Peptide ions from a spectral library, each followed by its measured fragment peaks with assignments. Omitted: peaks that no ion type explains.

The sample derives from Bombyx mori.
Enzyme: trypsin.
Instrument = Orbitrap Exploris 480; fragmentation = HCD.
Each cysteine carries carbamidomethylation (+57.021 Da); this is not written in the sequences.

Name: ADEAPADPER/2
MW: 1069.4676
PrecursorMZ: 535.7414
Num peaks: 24
112.087 5 imm. R-NH3
141.102 7 AP-CO internal
159.076 21 a2
169.097 6 AP internal
173.093 3 EA-CO internal
175.119 26 y1
187.072 65 b2
201.087 11 EA internal
245.077 14 DE internal
284.124 9 PAD internal
288.120 4 a3
298.104 8 b3-H2O
316.115 50 b3
342.670 33 y6++
369.137 4 b4-H2O
384.189 7 y3-NH3
387.151 5 b4
401.215 93 y3
516.240 9 y4
587.279 13 y5
667.310 5 y6-NH3
684.332 100 y6
755.368 16 y7
884.407 8 y8
Est. probability: 99%

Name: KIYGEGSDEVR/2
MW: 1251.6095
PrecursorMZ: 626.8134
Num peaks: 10
136.076 12 imm. Y
175.119 18 y1
242.185 8 b2
274.187 14 y2
403.229 10 y3
662.311 20 y6
791.361 8 y7
848.375 43 y8
1011.439 100 y9
1124.526 26 y10
Est. probability: 99%